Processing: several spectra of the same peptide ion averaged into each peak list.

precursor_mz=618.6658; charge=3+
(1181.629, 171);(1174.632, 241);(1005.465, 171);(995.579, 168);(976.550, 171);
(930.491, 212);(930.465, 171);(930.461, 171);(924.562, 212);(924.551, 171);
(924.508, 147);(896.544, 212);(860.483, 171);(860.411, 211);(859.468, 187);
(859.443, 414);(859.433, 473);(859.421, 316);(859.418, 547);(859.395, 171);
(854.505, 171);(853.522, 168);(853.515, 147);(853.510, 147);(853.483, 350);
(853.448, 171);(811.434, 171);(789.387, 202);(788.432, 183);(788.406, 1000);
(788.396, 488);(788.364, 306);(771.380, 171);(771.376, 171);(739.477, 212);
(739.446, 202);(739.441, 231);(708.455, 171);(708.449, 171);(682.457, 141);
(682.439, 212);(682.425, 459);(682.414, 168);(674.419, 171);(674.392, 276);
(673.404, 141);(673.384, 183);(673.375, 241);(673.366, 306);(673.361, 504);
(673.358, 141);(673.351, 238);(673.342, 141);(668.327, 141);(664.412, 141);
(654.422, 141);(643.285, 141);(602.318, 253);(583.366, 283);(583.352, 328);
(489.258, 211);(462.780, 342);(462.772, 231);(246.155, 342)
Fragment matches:
m/z 673.36: y6
m/z 788.40: y7
m/z 682.43: b6
m/z 853.48: b8
m/z 246.16: y2
m/z 583.35: b5
m/z 859.42: y8
m/z 674.39: b14-H2O^2
m/z 602.32: y5
m/z 462.77: b9^2
m/z 489.26: y4
m/z 739.45: b7
m/z 789.39: y7+i
m/z 771.38: y7-NH3
m/z 930.47: y9
m/z 1181.63: b12
m/z 995.58: b10
m/z 924.51: b9
m/z 654.42: a6
m/z 664.41: b6-H2O
Top candidate: ERLIAVGNAAADAINEAR
Estimated confidence: 99%
Matched intensity: 34%

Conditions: Sample from Zea mays. Fragmentation mode: CID.